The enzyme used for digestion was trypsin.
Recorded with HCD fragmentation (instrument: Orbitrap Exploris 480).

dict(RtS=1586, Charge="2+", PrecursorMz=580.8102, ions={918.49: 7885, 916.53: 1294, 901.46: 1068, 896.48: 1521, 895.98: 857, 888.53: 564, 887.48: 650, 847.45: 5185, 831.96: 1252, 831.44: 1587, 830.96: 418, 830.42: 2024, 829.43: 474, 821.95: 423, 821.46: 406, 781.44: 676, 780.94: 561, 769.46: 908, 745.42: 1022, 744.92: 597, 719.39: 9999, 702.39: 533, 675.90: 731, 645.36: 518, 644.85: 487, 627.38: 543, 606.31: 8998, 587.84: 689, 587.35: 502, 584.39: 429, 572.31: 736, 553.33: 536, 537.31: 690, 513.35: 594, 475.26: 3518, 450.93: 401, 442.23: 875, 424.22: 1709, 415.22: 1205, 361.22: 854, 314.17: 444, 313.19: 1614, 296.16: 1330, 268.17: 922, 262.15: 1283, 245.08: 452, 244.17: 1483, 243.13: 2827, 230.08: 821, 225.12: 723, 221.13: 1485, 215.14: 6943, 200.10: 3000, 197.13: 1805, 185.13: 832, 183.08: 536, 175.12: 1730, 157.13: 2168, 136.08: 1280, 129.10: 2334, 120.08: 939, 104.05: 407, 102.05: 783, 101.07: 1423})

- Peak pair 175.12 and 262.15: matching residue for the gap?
  A difference of 87.03 is observed; it matches serine (S), residue mass 87.03.

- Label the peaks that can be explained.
  175.12: y1 +R
262.15: y2 +S
361.22: y3 +V
475.26: y4 +N
606.31: y5 +M
719.39: y6 +L
847.45: y7 +Q
918.49: y8 +A
243.13: b2 +EL
314.17: b3 +A
442.23: b4 +Q
829.43: y7-H2O
830.42: y7-NH3
415.22: y7-H2O++
901.46: y8-NH3
225.12: b2-H2O
296.16: b3-H2O
537.31: b5-H2O
102.05: a1
215.14: a2
157.13: int. LA-CO
185.13: int. LA
200.10: int. AQ
313.19: int. LAQ
101.07: immonium Q
104.05: immonium M

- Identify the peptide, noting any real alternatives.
  ELAQLMNVSR, near certain

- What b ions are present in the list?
  b2, b3 and b4.

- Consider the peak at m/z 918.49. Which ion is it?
  At m/z 918.49: y8, corresponding to the last 8 residues (AQLMNVSR), charge 1+.

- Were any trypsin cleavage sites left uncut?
  No missed cleavages.